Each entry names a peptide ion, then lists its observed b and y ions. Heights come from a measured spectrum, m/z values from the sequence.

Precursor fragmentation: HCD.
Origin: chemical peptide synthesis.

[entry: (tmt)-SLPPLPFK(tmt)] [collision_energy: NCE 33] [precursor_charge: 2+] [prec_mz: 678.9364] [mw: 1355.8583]
317.202(39) b1; 376.276(15) y1
415.771(1) y5++; 430.286(100) b2
464.297(21) y6++; 523.344(3) y2
527.339(5) b3; 620.397(40) y3
733.481(5) y4; 737.476(9) b5
830.534(12) y5; 927.586(33) y6

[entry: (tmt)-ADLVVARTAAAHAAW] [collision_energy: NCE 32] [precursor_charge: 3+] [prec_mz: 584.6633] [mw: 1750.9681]
205.097(20) y1; 276.134(13) y2
347.171(2) y3; 416.234(5) b2
477.800(2) b7++; 484.230(1) y4
529.318(2) b3; 563.843(1) b9++
599.361(9) b10++; 628.387(2) b4
634.880(100) b11++; 703.409(18) b12++
738.928(8) b13++; 774.446(3) b14++

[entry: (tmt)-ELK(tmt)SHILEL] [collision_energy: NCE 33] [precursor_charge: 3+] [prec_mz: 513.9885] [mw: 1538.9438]
132.102(2) y1; 261.145(2) y2
374.229(1) y3; 415.281(2) b3++
458.797(11) b4++; 527.326(100) b5++
583.869(27) b6++; 640.411(9) b7++
704.932(4) b8++